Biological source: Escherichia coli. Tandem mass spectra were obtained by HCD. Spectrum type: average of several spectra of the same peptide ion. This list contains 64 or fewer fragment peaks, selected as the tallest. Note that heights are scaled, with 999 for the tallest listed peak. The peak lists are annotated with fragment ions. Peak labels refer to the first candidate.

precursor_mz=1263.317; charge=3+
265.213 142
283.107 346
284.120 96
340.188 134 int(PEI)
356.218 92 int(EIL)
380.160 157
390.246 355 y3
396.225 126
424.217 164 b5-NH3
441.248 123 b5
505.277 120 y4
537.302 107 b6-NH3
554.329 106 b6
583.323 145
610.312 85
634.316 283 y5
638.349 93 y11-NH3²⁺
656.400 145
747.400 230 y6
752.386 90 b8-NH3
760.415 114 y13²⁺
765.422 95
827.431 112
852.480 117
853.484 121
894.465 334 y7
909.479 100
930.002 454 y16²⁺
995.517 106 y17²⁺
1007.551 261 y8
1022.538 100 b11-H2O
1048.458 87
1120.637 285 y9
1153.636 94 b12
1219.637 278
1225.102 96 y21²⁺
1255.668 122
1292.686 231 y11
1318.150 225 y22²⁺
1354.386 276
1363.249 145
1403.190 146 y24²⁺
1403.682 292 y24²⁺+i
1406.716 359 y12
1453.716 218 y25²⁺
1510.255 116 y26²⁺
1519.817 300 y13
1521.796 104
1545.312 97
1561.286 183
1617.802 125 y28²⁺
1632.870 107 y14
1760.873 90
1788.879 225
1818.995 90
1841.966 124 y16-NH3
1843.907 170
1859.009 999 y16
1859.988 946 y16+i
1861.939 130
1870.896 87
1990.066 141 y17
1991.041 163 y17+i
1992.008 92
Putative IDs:
1. VIGGNLNTLTGIWGSEWMPEILNGDILFIEDSRK: 0.99
Molecular formula: C171H267N43O52S
Calculated mass: 3786.9291 Da
Stretches of unproven order: V1-N5, N7-T8, G11-I12, G14-W17, P19-E20, G24-D25, S32-K34